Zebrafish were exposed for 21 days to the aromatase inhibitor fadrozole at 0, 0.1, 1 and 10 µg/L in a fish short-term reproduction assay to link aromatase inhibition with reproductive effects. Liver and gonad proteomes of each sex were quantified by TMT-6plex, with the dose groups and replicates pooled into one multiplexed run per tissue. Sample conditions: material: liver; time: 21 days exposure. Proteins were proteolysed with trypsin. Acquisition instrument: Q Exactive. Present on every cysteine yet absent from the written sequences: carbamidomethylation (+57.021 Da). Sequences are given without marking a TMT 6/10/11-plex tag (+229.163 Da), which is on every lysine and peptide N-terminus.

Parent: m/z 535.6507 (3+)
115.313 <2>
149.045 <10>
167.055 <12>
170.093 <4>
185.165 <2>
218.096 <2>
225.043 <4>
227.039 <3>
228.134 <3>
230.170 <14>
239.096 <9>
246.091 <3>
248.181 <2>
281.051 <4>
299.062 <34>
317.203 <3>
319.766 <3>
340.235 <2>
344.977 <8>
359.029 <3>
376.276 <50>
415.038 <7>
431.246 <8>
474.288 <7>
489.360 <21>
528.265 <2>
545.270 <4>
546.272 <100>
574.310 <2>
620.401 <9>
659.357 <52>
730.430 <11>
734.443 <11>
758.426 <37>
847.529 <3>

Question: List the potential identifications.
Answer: SNDLVINMIK
Match probability: 0.99

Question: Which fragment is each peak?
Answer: 218.096 -> internal NM-28, 228.134 -> internal IN, 230.170 -> intact tag, 246.091 -> internal NM, 317.203 -> b1, 376.276 -> y1, 431.246 -> b2, 489.360 -> y2, 528.265 -> b3-18, 546.272 -> b3, 620.401 -> y3, 659.357 -> b4, 730.430 -> a5, 734.443 -> y4, 758.426 -> b5, 847.529 -> y5